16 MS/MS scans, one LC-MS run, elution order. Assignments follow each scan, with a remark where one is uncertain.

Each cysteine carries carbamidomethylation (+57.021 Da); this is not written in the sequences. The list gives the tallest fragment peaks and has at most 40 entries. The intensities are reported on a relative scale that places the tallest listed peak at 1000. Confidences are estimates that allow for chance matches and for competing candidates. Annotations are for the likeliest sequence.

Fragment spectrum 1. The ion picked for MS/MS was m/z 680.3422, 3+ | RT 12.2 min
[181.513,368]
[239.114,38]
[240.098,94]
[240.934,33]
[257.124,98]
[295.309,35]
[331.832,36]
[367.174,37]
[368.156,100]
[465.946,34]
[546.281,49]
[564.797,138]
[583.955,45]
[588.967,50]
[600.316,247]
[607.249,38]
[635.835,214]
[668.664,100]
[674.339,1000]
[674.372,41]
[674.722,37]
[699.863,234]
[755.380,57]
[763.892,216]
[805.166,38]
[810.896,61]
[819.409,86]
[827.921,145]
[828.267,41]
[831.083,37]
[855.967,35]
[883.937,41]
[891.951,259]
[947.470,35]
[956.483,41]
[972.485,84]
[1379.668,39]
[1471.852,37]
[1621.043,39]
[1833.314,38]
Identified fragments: y9 (972.485) | y10++ (564.797) | y11++ (600.316) | y12++ (635.835) | y13++ (699.863) | y14++ (763.892) | y15++ (827.921) | y16++ (891.951) | b2 (257.124) | y14-NH3++ (755.380) | y15-NH3++ (819.409) | y17-NH3++ (947.470) | b2-H2O (239.114) | b2-NH3 (240.098) | b3-H2O (367.174) | b3-NH3 (368.156) | p-H2O+++ (674.339)
Likeliest peptide: QQQQQQAARPQTSQQGAR - 90%
Modified residues: none | Mass error: -0.2 ppm

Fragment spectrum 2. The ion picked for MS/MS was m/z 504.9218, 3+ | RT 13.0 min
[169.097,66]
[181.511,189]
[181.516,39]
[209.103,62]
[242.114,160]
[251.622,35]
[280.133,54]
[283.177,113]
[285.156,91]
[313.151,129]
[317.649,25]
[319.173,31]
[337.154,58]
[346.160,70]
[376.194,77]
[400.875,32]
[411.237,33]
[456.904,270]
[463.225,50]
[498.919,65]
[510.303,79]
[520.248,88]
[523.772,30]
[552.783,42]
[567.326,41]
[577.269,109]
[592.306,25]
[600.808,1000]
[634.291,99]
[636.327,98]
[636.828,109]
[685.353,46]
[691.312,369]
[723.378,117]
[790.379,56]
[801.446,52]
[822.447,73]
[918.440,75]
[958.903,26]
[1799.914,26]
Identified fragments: y3 (319.173) | y4 (376.194) | y5 (463.225) | y6 (520.248) | y7 (577.269) | y8 (634.291) | y8++ (317.649) | y9 (691.312) | y9++ (346.160) | y10 (790.379) | y12 (918.440) | y13++ (523.772) | y15++ (600.808) | y16++ (636.327) | y17+++ (456.904) | b3 (242.114) | b4 (313.151) | b9 (723.378) | b10 (822.447) | y6-H2O++ (251.622) | y7-H2O++ (280.133) | y9-H2O++ (337.154) | a4 (285.156) | p-H2O+++ (498.919) | int(PA) (169.097) | int(PGK) (283.177) | int(PGKGA) (411.237) | int(PGKGAV) (510.303) | y16++ 13C (636.828)
Likeliest peptide: SGPAPGKGAVGGGGSGGSR - 99%
Modified residues: none | Mass error: -0.3 ppm

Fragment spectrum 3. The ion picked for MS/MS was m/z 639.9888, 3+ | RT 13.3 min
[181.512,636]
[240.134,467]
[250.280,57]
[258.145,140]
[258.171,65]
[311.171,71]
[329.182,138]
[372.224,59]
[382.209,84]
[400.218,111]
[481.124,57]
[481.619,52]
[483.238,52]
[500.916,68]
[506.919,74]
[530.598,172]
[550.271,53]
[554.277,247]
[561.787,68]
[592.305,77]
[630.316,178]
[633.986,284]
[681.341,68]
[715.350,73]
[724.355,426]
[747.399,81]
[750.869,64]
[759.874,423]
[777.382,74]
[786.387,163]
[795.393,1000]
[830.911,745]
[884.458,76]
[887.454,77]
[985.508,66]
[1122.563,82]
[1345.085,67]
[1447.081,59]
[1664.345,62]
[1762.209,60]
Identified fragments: y8 (747.399) | y9 (884.458) | y10 (985.508) | y11 (1122.563) | y11++ (561.787) | y12++ (630.316) | y14++ (724.355) | y15++ (759.874) | y16++ (795.393) | y17++ (830.911) | y17+++ (554.277) | y18++ (887.454) | b3 (258.145) | b4 (329.182) | b5 (400.218) | y14-H2O++ (715.350) | y15-H2O++ (750.869) | y16-H2O++ (786.387) | b3-H2O (240.134) | b4-H2O (311.171) | b5-H2O (382.209) | a5 (372.224) | p-H2O+++ (633.986)
Likeliest peptide: GSLAAASTHHTHLQGSSGAK - 99%
Modified residues: none | Mass error: -0.4 ppm

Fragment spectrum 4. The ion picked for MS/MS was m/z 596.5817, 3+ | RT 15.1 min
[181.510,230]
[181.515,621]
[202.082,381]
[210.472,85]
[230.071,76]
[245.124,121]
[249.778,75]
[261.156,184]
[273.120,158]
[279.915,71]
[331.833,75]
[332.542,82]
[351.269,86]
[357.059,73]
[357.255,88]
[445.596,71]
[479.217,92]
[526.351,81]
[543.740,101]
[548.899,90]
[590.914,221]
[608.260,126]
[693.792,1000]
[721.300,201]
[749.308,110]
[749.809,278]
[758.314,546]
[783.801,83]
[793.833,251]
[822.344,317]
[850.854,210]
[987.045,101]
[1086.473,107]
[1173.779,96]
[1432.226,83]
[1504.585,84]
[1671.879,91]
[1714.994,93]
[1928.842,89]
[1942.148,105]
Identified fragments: y3 (261.156) | y7 (721.300) | y9++ (479.217) | y10 (1086.473) | y10++ (543.740) | y11++ (608.260) | y13++ (693.792) | y14++ (758.314) | y15++ (793.833) | y16++ (822.344) | y17++ (850.854) | b3 (202.082) | b4 (273.120) | y14-H2O++ (749.308) | b16-H2O++ (783.801) | a4 (245.124)
Likeliest peptide: SGGAEGNEEHVSEEDGGK - 99%
Modified residues: none | Mass error: -0.5 ppm

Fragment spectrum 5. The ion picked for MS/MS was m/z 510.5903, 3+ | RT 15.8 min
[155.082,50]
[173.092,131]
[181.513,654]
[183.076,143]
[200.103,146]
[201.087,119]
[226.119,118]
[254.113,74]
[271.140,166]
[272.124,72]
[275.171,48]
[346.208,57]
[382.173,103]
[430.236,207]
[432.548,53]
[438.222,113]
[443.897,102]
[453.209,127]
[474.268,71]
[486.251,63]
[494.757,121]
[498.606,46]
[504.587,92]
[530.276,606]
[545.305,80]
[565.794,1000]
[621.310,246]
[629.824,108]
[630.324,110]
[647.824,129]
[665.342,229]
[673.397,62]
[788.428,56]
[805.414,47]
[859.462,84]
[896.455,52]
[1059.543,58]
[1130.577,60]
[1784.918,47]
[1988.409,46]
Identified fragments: y3 (275.171) | y4 (346.208) | y6 (474.268) | y7 (545.305) | y8 (673.397) | y9 (788.428) | y10 (859.462) | y10++ (430.236) | y11++ (494.757) | y12 (1059.543) | y12++ (530.276) | y13 (1130.577) | y13++ (565.794) | y14++ (629.824) | y15++ (665.342) | y15+++ (443.897) | b2 (201.087) | b3 (272.124) | y14-NH3++ (621.310) | b2-H2O (183.076) | b3-H2O (254.113) | b4-H2O (382.173) | b5-H2O (453.209) | a2 (173.092) | p-H2O+++ (504.587) | int(AQ) (200.103) | int(AAQ) (271.140) | y14++ 13C (630.324)
Likeliest peptide: EAAQAAEADKAGAAGAK - 99%
Modified residues: none | Mass error: +0.6 ppm

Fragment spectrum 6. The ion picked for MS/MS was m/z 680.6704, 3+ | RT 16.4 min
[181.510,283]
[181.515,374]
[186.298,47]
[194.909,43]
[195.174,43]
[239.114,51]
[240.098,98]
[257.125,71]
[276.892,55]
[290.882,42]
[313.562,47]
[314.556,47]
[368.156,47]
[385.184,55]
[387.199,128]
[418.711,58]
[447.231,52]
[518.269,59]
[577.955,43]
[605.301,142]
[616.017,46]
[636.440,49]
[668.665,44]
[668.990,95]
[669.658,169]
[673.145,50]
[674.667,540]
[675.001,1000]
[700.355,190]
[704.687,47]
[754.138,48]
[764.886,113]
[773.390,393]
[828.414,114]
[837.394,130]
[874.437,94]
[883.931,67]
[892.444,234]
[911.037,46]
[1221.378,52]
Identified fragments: y5 (447.231) | y6 (518.269) | y7 (605.301) | y9 (773.390) | y9++ (387.199) | y10 (874.437) | y16++ (700.355) | y18++ (828.414) | y19++ (892.444) | b2 (257.125) | b3 (385.184) | y19-NH3++ (883.931) | b2-H2O (239.114) | b2-NH3 (240.098) | b3-NH3 (368.156) | b7-NH3 (837.394) | b7-H2O++ (418.711) | p-H2O+++ (674.667) | p-NH3+++ (675.001)
Likeliest peptide: QQQQQGRPGSATPASAASGGR - 90%
Modified residues: none | Mass error: +0.0 ppm

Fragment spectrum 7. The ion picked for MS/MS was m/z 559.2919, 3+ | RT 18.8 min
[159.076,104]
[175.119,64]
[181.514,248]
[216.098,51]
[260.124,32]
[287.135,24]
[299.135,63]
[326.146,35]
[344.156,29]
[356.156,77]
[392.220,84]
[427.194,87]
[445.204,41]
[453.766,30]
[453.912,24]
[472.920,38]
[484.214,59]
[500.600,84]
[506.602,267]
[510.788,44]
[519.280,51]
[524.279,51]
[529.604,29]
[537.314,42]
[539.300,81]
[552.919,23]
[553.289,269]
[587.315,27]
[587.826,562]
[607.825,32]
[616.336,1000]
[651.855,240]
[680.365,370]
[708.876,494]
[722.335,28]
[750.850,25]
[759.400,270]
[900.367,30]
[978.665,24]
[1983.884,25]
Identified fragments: y1 (175.119) | y5 (537.314) | y9++ (453.766) | y11++ (510.788) | y12++ (539.300) | y13++ (587.826) | y14++ (616.336) | y15++ (651.855) | y16++ (680.365) | y17++ (708.876) | y17+++ (472.920) | y18++ (759.400) | y18+++ (506.602) | b2 (159.076) | b3 (260.124) | b6 (445.204) | y14-NH3++ (607.825) | b4-H2O (299.135) | b5-H2O (356.156) | b6-H2O (427.194) | b7-H2O (484.214) | p-H2O+++ (553.289) | int(TGG) (216.098) | int(ATGG) (287.135)
Likeliest peptide: SATGGAGPGGGAAARPPPAR - 99%
Modified residues: none | Mass error: -0.7 ppm

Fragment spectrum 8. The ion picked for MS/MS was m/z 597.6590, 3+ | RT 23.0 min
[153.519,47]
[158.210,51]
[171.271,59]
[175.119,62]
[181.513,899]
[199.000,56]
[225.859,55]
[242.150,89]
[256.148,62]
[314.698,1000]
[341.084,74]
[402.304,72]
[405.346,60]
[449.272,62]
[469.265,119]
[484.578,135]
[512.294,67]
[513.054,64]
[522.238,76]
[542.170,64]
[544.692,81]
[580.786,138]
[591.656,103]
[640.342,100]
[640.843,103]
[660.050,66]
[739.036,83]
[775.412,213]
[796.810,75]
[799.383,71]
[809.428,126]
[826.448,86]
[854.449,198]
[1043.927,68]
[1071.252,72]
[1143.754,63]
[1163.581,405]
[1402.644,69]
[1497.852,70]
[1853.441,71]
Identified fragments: y1 (175.119) | y5++ (314.698) | y8++ (469.265) | y12++ (640.342) | y15++ (775.412) | b2 (242.150) | b5 (512.294) | b9 (854.449) | b12 (1163.581) | a9 (826.448) | p-H2O+++ (591.656) | y12++ 13C (640.843)
Likeliest peptide: LQGGRPSSAPPDSPIRR - 90%
Modified residues: none | Mass error: +0.2 ppm

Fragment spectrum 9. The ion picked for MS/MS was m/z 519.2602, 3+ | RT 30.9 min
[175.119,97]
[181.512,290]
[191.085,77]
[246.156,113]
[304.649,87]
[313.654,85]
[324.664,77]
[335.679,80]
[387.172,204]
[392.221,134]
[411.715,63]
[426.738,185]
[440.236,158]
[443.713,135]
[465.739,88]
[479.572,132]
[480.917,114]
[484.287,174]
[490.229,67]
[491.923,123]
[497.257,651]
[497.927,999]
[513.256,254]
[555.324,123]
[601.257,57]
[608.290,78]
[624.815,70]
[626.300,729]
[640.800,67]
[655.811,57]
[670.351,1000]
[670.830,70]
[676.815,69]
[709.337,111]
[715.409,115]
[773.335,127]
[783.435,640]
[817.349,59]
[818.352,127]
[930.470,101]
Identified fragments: y1 (175.119) | y2 (246.156) | y4 (440.236) | y5 (497.257) | y6 (626.300) | y6++ (313.654) | y7 (773.335) | y7++ (387.172) | y8++ (443.713) | y13+++ (480.917) | b4 (484.287) | b5 (555.324) | b6 (670.351) | b6++ (335.679) | b7 (783.435) | b7++ (392.221) | b8 (930.470) | b8++ (465.739) | b12++ (655.811) | y6-H2O (608.290) | y6-H2O++ (304.649) | y7-CH4SO (709.337) | y8-CH4SO++ (411.715) | p-CH4SO+++ (497.927) | p-H2O+++ (513.256)
Likeliest peptide: DRLVADLM[Oxidation]EGGHAR - 99%
Modified residues: oxidation on M8 | Mass error: +1.0 ppm

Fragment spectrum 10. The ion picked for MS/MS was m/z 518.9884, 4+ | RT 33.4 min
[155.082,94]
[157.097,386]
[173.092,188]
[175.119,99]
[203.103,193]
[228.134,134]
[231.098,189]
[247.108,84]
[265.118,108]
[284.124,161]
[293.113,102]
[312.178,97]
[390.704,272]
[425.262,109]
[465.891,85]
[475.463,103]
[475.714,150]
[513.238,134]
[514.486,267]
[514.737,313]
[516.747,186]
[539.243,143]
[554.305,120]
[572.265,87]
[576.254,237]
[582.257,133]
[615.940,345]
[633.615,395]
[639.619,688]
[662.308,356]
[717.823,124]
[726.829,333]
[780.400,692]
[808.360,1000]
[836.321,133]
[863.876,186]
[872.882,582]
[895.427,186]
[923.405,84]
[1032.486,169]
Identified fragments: y1 (175.119) | y2 (312.178) | y3 (425.262) | y4 (554.305) | y6 (780.400) | y6++ (390.704) | y7 (895.427) | y8 (1032.486) | y8++ (516.747) | y10++ (662.308) | y11++ (726.829) | y12++ (808.360) | y12+++ (539.243) | y13++ (872.882) | y13+++ (582.257) | y14++ (923.405) | y14+++ (615.940) | y15+++ (639.619) | b2 (157.097) | b3 (228.134) | b16+++ (633.615) | y9-NH3++ (572.265) | y11-H2O++ (717.823) | y13-H2O++ (863.876) | p-H2O++++ (514.486) | p-NH3++++ (514.737) | int(AT-H2O) (155.082) | int(AT) (173.092) | int(TE-CO) (203.103) | int(TE) (231.098) | int(EY-CO) (265.118) | int(EY) (293.113)
Likeliest peptide: GVATEYEYQHDPEELHR - 99%
Modified residues: none | Mass error: +0.5 ppm

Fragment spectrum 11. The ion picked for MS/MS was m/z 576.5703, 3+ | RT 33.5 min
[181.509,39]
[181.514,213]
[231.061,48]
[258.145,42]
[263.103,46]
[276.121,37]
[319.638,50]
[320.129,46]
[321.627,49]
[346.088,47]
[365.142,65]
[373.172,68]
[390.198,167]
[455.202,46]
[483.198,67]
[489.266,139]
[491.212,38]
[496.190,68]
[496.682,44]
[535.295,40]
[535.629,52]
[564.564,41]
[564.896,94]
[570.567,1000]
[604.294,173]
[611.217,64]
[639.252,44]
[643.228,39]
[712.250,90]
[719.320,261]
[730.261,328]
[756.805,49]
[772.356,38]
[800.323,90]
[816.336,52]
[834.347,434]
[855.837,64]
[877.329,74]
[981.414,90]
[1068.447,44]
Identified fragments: y3 (390.198) | y4 (489.266) | y5 (604.294) | y6 (719.320) | y7 (834.347) | y8 (981.414) | y8++ (491.212) | y9 (1068.447) | y12++ (756.805) | y13++ (800.323) | y2-H2O (258.145) | y3-NH3 (373.172) | y7-H2O (816.336) | b4-NH3 (483.198) | b5-NH3 (643.228) | b5-H2O++ (321.627) | b6-NH3 (730.261) | b6-H2O++ (365.142) | b7-NH3 (877.329) | b8-H2O++ (496.190) | b8-NH3++ (496.682) | b10-H2O++ (611.217) | p-H2O+++ (570.567) | int(DD) (231.061) | int(FD) (263.103) | int(DDD) (346.088)
Likeliest peptide: QSFHCSFDDDVNEK - 99%
Modified residues: only the fixed ones | Mass error: -0.1 ppm

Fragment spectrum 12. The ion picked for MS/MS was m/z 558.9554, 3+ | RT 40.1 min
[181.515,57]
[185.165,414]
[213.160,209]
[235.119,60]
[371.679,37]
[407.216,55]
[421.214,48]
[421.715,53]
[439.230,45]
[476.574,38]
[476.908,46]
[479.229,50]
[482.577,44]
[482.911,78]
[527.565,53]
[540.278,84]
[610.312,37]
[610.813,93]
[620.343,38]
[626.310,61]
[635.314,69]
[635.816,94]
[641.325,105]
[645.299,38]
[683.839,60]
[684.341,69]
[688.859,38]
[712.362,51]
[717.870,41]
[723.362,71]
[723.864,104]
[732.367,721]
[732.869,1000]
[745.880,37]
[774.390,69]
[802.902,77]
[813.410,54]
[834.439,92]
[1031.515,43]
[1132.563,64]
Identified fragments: y5 (620.343) | y7 (834.439) | b5 (645.299) | b6++ (371.679) | b7++ (421.214)
Likeliest peptide: HKYTDPVDVTLCVK - 90%
Modified residues: only the fixed ones | Mass error: -0.2 ppm

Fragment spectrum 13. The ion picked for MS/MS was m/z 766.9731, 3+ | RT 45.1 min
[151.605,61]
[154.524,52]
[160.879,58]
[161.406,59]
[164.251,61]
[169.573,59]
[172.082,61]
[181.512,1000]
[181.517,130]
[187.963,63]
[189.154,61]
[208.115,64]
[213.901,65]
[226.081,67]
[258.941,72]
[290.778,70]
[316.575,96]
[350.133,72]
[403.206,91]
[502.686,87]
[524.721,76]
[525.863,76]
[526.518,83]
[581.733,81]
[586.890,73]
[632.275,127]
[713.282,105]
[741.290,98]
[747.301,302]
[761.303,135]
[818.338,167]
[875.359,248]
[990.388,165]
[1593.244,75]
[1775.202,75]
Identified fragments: y4 (403.206) | y6 (632.275) | y7 (747.301) | y8 (818.338) | y9 (875.359) | y10 (990.388) | b9++ (581.733) | b12++ (741.290) | p-NH3+++ (761.303) | int(SFD) (350.133)
Likeliest peptide: YDPHHDYFSFDGADDNGGNR - 90%
Modified residues: none | Mass error: -1.0 ppm

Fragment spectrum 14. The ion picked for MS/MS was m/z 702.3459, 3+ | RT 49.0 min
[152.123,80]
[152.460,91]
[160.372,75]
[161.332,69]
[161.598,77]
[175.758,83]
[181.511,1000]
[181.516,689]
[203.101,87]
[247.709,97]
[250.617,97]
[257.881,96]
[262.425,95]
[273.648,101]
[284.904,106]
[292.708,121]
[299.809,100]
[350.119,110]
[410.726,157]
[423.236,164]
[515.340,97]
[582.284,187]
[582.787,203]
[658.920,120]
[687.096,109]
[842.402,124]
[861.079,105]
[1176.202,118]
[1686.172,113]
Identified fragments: y2++ (161.598) | y3 (423.236) | b7++ (410.726) | b10++ (582.284) | b10++ 13C (582.787)
Likeliest peptide: RSTGYVRPMDFVGTDTFR - 60%

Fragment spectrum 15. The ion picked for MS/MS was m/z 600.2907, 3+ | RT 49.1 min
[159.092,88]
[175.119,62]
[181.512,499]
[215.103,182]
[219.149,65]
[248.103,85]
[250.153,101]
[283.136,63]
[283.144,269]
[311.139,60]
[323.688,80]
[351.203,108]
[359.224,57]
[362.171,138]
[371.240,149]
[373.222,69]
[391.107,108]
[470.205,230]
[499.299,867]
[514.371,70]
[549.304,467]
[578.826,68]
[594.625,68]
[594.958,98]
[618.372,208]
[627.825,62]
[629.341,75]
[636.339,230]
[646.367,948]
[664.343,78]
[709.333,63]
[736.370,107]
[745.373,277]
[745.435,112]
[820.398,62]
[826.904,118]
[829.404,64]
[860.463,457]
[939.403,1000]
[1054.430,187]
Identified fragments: y1 (175.119) | y7 (745.435) | y7++ (373.222) | y8 (860.463) | b8 (939.403) | b8++ (470.205) | b9 (1054.430) | p-NH3+++ (594.625) | p-NH3+++ 13C (594.958)
Likeliest peptide: SYDTRGVCDLMAALAR - 60%

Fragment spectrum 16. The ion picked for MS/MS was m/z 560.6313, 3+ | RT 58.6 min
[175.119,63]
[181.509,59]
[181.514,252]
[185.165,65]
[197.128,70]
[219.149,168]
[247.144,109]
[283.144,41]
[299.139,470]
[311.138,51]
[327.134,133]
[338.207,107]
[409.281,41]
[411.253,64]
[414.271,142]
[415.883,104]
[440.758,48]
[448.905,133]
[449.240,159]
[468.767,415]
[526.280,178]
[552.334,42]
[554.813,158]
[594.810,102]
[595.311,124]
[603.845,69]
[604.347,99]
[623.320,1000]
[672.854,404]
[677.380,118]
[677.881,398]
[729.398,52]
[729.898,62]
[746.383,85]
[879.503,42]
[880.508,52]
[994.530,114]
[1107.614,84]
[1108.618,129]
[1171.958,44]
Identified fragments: y4 (414.271) | y8 (879.503) | y9 (994.530) | y10 (1107.614) | y11++ (603.845) | y12++ (677.380) | b2 (327.134) | a2 (299.139) | y11++ 13C (604.347)
Likeliest peptide: YYFVLDSLQHPAVK - 90%
Modified residues: none | Mass error: +0.1 ppm

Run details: Sampled organism(s): Chlamydomonas reinhardtii. Sample details: strain: CC-4422 (dhc1b-3, mt+); genotype: dhc1b-3 temperature-sensitive dynein-2 heavy chain mutant; material: cilia; treatment: 34 °C for 10 hours, in situ DSSO cross-linking; medium: Tris-acetate-phosphate (TAP); extract: DSSO cross-linked peptides, size exclusion chromatography fraction; fraction: SEC B12. The digestion used trypsin. Run on Orbitrap Eclipse.